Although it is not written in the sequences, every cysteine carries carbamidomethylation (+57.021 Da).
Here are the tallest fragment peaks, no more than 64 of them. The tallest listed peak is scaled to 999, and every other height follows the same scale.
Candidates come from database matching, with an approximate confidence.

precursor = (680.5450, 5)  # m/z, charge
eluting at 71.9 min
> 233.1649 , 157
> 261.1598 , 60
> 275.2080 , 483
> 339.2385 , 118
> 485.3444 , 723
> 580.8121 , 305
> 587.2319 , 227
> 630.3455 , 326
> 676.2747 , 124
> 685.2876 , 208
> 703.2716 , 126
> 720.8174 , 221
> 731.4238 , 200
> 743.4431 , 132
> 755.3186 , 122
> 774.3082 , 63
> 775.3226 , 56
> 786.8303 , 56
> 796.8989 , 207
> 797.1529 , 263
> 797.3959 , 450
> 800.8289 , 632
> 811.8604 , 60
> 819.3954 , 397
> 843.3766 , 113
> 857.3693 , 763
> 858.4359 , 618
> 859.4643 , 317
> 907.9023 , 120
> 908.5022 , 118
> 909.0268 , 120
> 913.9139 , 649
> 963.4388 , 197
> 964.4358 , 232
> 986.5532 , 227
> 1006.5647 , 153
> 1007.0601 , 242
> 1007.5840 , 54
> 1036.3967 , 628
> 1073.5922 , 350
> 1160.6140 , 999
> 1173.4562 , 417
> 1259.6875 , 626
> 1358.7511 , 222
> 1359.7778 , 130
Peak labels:
ion	m/z
y10	1160.6140
y4	485.3444
y11	1259.6875
y2	275.2080
y9	1073.5922
y11++	630.3455
y10++	580.8121
y18++ M+1	1007.0601
b17++	964.4358
y8	986.5532
y12	1358.7511
b12-H2O++	685.2876
y18++	1006.5647
b16++	907.9023
y16++	908.5022
internal-PIK	339.2385
Top candidate: TLSFSDHEAFDHPVACLLVVSSKDEEPIKK
Certainty: highly likely, 90%
PTMs: only the fixed ones | Molecular formula: C151H236N38O49S | Matched intensity: 42%

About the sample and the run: Organism of origin: Arabidopsis thaliana. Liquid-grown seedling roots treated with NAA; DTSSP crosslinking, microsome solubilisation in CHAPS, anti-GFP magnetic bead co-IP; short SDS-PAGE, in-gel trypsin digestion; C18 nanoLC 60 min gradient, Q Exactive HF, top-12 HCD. Recorded for this sample: strain: Col-0; material: roots; treatment: naphthyl acetic acid; dose: 5 µM; time: 3 days after treatment (17 days growth); medium: 0.3x Murashige and Skoog, 1% sucrose, liquid; extract: anti-GFP co-immunoprecipitation of crosslinked microsomes. Digestion was done with trypsin.